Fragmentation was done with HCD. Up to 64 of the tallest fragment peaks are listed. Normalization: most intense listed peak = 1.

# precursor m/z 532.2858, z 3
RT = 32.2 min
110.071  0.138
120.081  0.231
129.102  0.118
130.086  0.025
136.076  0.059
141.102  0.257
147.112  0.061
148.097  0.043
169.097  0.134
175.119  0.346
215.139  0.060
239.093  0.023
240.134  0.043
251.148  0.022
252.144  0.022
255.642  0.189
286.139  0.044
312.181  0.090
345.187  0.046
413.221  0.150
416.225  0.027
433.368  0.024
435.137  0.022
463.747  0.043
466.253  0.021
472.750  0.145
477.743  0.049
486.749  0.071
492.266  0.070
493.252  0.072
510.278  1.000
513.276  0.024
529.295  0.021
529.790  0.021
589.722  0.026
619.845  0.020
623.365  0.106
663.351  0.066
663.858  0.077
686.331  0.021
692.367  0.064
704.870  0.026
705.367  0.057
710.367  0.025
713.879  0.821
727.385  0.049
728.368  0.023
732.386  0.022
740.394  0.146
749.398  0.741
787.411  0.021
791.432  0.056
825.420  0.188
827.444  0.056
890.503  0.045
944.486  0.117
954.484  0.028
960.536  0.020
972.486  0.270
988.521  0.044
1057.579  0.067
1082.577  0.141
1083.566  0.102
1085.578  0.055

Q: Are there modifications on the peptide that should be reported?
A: No modifications to list.

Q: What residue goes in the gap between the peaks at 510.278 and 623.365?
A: The step is 113.087; leucine or isoleucine (L/I) has residue mass 113.084 and matches it.

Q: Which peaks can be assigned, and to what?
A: imm(H) = 110.07 | imm(F) = 120.08 | a2 = 141.10 | b2 = 169.10 | y1 = 175.12 | y4^2 = 255.64 | y2 = 312.18 | int TSR = 345.19 | y3 = 413.22 | int ATSR = 416.23 | b10-H2O^2 = 477.74 | b10^2 = 486.75 | y4-H2O = 492.27 | y4-NH3 = 493.25 | y4 = 510.28 | b5 = 513.28 | y11^2 = 619.85 | y5 = 623.37 | y12^2 = 663.35 | y12^2+i = 663.86 | y13-H2O^2 = 704.87 | y13-NH3^2 = 705.37 | y13^2 = 713.88 | y14-H2O^2 = 740.39 | y14^2 = 749.40 | b9 = 825.42 | y7 = 827.44 | b10-H2O = 954.48 | b10 = 972.49 | a11 = 1057.58 | y10 = 1082.58 | b11 = 1085.58

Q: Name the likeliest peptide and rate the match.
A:
* PATSRPSAGFLPTHR [very high]

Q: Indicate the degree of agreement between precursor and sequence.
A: The computed m/z is 532.2865; the error is therefore -1.3 ppm.

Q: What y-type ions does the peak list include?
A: y1, y2, y3, y4, y5, y7, y10, y11, y12, y13 and y14.

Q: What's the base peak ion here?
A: At m/z 510.278 the ion is y4, which denotes the last 4 residues (PTHR), charge 1+.

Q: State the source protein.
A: Latent-transforming growth factor beta-binding protein 4 (LTBP4, Q8N2S1), residues 495 to 509.